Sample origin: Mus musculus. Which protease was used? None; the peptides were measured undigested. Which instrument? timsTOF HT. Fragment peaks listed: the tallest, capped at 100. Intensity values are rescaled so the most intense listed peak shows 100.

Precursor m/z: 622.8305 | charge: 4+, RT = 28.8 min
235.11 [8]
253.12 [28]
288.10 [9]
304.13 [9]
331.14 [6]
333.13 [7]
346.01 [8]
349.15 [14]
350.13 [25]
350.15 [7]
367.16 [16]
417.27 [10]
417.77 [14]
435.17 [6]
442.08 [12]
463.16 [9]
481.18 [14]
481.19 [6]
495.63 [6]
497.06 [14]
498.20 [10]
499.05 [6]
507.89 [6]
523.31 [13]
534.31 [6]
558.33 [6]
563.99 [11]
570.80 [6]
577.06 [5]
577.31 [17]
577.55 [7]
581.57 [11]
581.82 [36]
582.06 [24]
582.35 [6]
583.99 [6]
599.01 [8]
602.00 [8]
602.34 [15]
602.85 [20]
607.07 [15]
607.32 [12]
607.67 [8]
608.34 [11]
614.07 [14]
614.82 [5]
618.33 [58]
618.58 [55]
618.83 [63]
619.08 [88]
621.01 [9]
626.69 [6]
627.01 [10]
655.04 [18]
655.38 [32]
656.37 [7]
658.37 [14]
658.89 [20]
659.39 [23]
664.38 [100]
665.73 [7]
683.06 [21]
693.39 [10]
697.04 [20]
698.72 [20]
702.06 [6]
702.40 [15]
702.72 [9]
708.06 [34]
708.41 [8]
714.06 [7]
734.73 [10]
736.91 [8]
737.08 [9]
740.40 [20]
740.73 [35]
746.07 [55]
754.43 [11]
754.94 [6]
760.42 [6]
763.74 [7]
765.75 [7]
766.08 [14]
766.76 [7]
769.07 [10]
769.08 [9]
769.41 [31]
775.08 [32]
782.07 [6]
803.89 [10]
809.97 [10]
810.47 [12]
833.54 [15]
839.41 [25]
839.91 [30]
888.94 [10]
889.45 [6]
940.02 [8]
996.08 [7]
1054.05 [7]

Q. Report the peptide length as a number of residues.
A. Its length is 23 residues.

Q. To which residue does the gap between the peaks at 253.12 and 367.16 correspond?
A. The difference is 114.04, which corresponds to asparagine (N), residue mass 114.04.

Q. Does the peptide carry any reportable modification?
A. Negative.

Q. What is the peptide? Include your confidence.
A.
- KVLKQVHPDTGISSKAMGIMNSF, 99%

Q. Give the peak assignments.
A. [(235.11, "y2-H2O+"), (253.12, "y2+"), (333.13, "internal-MNS"), (349.15, "y3-H2O+"), (350.13, "y3-NH3+"), (367.16, "y3+"), (417.27, "b7++"), (481.18, "y4-NH3+"), (498.20, "y4+"), (523.31, "b9++"), (563.99, "b16+++"), (602.34, "b11++"), (602.85, "b11++ iso1"), (607.67, "b17+++"), (618.33, "p-H2O++++"), (618.58, "p-NH3++++"), (618.83, "p-NH3++++ iso1"), (619.08, "p-NH3++++ iso2"), (626.69, "b18+++"), (658.89, "b12++"), (664.38, "b19+++"), (693.39, "b13-H2O++"), (702.40, "b13++"), (708.06, "b20+++"), (736.91, "b14-H2O++"), (746.07, "b21+++"), (775.08, "b22+++"), (809.97, "b15++"), (810.47, "b15++ iso1"), (833.54, "b7+")]

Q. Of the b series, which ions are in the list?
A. b7, b9, b11, b12, b13, b15, b16, b17, b18, b19, b20, b21 and b22.

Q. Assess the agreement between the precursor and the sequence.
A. Against the calculated m/z of 622.8317, the error is -2.0 ppm.

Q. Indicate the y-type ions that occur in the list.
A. y2, y3 and y4.

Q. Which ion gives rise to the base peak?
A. The peak at m/z 664.38 is the ion b19+++, which here means the first 19 residues (KVLKQVHPDTGISSKAMGI), charge 3+.